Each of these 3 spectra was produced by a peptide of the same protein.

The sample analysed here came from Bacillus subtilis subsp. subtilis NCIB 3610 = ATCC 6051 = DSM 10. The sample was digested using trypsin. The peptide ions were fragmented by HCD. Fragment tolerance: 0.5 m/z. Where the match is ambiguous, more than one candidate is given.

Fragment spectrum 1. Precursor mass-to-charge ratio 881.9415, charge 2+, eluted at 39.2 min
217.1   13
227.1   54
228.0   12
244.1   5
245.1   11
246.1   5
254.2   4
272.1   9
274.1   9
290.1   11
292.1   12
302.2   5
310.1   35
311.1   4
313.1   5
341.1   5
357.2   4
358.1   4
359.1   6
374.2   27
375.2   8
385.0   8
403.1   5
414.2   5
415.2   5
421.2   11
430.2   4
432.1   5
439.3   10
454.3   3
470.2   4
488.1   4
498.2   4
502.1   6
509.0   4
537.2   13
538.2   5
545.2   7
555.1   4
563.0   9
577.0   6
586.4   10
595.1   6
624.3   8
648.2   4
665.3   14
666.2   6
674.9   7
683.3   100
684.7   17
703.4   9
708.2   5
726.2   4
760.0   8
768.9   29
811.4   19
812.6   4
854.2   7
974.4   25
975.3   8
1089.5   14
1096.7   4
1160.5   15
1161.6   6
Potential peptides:
* LIMGTSADYKPFEYK (0.99)
Fragment matches: 227.1 b2 | 292.1 y2-H2O | 310.1 y2 | 358.1 b3 | 415.2 b4 | 421.2 y3-H2O | 439.3 y3 | 498.2 b5-H2O | 545.2 y8++ | 586.4 y4 | 624.3 y10++ | 665.3 y5-H2O | 674.9 y11++ | 683.3 y5 | 703.4 y12++ | 768.9 y13++ | 811.4 y6 | 974.4 y7 | 975.3 y7 M+1 | 1089.5 y8 | 1160.5 y9 | 1161.6 y9 M+1

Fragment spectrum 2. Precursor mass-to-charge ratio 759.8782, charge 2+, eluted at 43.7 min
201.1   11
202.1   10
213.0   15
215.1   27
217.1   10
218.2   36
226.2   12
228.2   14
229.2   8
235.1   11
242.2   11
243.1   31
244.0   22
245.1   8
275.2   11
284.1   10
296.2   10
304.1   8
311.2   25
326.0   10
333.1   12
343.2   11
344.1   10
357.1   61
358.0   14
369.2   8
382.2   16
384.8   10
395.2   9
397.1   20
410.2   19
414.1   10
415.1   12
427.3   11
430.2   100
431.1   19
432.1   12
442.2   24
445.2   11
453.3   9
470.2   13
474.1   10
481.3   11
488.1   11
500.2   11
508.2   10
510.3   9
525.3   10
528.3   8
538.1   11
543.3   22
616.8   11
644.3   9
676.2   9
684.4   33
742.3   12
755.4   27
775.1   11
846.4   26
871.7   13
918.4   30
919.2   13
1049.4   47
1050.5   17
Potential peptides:
* SNDDLQGFVIPDAK (0.99)
Fragment matches: 201.1 y2-NH3 | 218.2 y2 | 333.1 y3 | 395.2 y7++ | 414.1 b4-H2O | 415.1 b4-NH3 | 430.2 y4 | 431.1 y4 M+1 | 525.3 y5-H2O | 528.3 b5-NH3 | 543.3 y5 | 846.4 y8

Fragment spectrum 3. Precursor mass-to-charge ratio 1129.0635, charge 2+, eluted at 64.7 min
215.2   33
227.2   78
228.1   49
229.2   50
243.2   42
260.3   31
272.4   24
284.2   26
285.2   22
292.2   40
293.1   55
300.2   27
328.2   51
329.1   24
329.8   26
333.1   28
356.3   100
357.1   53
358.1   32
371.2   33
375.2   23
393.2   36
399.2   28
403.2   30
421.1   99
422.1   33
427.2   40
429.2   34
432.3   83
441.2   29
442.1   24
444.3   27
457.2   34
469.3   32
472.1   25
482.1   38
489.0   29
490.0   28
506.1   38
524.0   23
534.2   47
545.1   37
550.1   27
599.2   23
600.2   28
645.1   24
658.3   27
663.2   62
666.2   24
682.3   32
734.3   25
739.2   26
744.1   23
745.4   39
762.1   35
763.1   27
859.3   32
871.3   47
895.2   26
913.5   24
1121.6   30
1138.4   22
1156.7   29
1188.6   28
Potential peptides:
* AGYEIEVQDMDFNSLITALK (0.99)
Fragment matches: 260.3 y2 | 292.2 b3 | 403.2 b4-H2O | 421.1 b4 | 422.1 b4 M+1 | 432.3 y4 | 534.2 b5 | 545.1 y5 | 645.1 b6-H2O | 658.3 y6 | 663.2 b6 | 734.3 a7 | 744.1 b7-H2O | 745.4 y7 | 762.1 b7 | 859.3 y8 | 1121.6 y10

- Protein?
  Arginine-binding extracellular protein ArtP (artP, P54535).

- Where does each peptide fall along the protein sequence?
  LIMGTSADYKPFEYK (34-48), AGYEIEVQDMDFNSLITALK (68-87), SNDDLQGFVIPDAK (197-210).

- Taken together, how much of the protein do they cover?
  49 of the 255 residues, or 19%.